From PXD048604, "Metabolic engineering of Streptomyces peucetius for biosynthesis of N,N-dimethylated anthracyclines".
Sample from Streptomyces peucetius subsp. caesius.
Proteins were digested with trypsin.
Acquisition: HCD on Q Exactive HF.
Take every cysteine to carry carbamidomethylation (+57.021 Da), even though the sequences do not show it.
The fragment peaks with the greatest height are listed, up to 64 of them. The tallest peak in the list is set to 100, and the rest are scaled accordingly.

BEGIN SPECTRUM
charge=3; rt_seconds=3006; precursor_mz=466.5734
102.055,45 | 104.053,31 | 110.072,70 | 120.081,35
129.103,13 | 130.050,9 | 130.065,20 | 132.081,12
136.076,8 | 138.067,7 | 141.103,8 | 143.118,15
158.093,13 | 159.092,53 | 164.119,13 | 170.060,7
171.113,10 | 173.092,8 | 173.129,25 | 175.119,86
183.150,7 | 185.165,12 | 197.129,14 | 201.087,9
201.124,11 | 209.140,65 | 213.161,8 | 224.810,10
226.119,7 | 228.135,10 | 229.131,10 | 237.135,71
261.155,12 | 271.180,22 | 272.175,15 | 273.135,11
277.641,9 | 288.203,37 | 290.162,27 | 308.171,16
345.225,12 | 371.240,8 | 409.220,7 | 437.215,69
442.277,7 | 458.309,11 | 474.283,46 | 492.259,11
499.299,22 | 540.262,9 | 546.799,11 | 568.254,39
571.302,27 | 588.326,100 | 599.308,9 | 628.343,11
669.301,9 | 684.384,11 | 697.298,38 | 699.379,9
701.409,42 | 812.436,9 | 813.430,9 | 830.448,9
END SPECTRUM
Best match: HVAEMELNWLR (99%)
Mods: none
Bond coverage: 9 of 10
Neutral mass: 1396.698 Da
Fragment ions: 102.055 immonium E | 104.053 immonium M | 110.072 immonium H | 143.118 internal-VA-CO | 158.093 y1-NH3 | 159.092 immonium W | 171.113 internal-VA | 173.092 internal-AE-CO | 175.119 y1 | 201.087 internal-AE | 209.140 a2 | 228.135 internal-LN | 229.131 y3-NH3++ | 237.135 b2 | 288.203 y2 | 290.162 b3-H2O | 308.171 b3 | 409.220 a4 | 437.215 b4 | 474.283 y3 | 540.262 a5 | 568.254 b5 | 571.302 y4-NH3 | 588.326 y4 | 669.301 a6 | 684.384 y5-NH3 | 697.298 b6 | 701.409 y5 | 812.436 y6-H2O | 813.430 y6-NH3 | 830.448 y6